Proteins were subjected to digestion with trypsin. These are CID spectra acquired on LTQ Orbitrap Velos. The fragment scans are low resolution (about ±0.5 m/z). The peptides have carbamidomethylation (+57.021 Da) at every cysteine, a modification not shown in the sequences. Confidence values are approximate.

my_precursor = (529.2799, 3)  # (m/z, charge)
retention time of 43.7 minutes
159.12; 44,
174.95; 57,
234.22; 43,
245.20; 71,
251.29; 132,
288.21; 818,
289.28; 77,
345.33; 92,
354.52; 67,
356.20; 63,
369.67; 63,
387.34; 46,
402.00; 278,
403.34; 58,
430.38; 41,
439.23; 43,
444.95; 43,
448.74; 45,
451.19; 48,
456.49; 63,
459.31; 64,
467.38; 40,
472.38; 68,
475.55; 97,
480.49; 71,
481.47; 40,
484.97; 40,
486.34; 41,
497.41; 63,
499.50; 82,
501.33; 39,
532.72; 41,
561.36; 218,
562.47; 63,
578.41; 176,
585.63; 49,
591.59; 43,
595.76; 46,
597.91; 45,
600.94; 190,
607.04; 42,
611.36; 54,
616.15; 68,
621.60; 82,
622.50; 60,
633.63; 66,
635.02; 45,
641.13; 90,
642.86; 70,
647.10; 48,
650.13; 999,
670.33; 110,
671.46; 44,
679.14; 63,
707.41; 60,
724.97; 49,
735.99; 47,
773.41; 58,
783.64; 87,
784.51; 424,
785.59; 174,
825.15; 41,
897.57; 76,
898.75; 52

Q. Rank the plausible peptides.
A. HW[Dioxidation]LVTDIKGTDIR
ID confidence: good, 90%

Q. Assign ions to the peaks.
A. b11 2+ (650.13); y2 (288.21); b6 (784.51); y7 2+ (402.00); y5 (561.36); b6 13C (785.59); y6 2+ (345.33); b11-H2O 2+ (641.13); b7 (897.57); y8 2+ (459.31); y5 13C (562.47); b2 (356.20); y3 (403.34); b7 13C (898.75); y12 2+ (724.97); y4-H2O (486.34)

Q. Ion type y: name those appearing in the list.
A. y2, y3, y5, y6, y7, y8 and y12.

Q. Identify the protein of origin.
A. Phosphatidylethanolamine binding protein 4 (PEBP4, A0A4X1VEI0), residues 200 to 212 (not unique: other genes encoding it, 1).

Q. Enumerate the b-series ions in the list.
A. b2, b6, b7 and b11.